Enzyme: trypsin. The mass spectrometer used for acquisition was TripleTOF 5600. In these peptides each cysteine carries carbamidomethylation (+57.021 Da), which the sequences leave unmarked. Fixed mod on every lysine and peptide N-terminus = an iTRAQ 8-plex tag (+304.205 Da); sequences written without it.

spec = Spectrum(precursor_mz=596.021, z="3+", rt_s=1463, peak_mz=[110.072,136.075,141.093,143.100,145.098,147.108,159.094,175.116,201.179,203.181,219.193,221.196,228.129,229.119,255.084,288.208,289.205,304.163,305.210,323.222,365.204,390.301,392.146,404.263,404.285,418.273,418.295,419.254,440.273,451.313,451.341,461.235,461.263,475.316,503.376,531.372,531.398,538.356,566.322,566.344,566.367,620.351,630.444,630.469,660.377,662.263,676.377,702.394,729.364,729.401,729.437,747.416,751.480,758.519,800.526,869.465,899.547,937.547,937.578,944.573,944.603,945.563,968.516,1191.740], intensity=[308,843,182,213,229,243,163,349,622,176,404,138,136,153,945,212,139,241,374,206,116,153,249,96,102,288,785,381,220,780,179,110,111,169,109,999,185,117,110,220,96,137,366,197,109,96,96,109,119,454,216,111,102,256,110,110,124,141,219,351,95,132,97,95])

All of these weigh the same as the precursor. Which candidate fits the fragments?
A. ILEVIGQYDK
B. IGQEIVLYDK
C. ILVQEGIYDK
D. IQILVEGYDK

Best fit: C
Tally of matched b and y ions: 6 for A, 7 for B, 9 for C and 5 for D.

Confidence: 99%
Interpreted peaks: 136.075 (imm Y), 305.210 (cleaved tag), 365.204 (y3++), 390.301 (a1), 418.295 (b1), 451.313 (y1), 503.376 (a2), 531.372 (b2), 566.344 (y2), 630.444 (b3), 676.377 (y9-NH3++), 729.401 (y3), 758.519 (b4), 944.573 (b6)